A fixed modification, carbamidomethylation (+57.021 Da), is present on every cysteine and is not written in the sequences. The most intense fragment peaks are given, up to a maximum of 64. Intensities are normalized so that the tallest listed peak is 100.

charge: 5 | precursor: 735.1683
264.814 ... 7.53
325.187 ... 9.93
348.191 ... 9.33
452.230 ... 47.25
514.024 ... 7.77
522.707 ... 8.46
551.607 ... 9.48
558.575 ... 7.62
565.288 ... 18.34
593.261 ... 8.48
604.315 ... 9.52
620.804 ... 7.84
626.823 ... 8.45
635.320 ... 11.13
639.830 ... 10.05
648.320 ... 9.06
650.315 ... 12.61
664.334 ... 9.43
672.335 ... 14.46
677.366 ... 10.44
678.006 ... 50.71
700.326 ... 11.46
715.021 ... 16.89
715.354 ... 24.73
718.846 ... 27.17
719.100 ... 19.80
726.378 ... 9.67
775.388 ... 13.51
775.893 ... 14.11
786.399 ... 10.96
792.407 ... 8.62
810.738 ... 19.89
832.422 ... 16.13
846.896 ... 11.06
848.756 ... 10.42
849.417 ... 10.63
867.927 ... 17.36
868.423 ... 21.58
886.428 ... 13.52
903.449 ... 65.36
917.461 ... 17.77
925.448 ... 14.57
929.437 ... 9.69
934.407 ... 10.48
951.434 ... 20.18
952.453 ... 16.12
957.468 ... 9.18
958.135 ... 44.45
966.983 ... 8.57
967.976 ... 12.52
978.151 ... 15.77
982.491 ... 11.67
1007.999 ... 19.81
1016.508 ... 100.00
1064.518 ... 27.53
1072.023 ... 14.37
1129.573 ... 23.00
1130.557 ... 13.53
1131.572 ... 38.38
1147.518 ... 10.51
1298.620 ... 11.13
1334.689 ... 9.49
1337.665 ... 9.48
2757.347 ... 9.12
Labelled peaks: y6 677.366 | y8 903.449 | y8 2+ 452.230 | y10 1147.518 | y15 2+ 867.927 | y16 2+ 917.461 | y17 2+ 967.976 | y18 2+ 1016.508 | y18 3+ 678.006 | b3 348.191 | b5 604.315 | b10 2+ 593.261 | b11 1298.620 | y8-NH3 886.428 | y18-NH3 2+ 1007.999 | y19-NH3 2+ 1072.023 | b8-H2O 951.434 | y15 2+ 13C 868.423
Candidate: AYLQQHPMDTLITQPTVHITHVEDPESGRETK
Confidence: 90%
Competing matches: nothing close
Calculated mass: 3670.8050 Da
Explained intensity: 41%
Cleavages seen: 11 of 31
Observed mass: 3670.805 Da
Stretches of unproven order: A1-L3, H6-T10, I12-Q14, H18-V22, E23-D24, P25-E26, S27-K32

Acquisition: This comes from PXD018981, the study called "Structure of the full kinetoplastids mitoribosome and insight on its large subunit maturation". Species listed for the study: Leishmania tarentolae and Trypanosoma cruzi cruzi. Cryo-EM study of mitoribosomes purified from the kinetoplastid parasites Leishmania tarentolae and Trypanosoma cruzi. Proteomics of the purified mitoribosome samples identifies their protein composition. The two species are analysed separately, without a treatment comparison. The proteins had been digested by trypsin. MS/MS acquired on Q Exactive.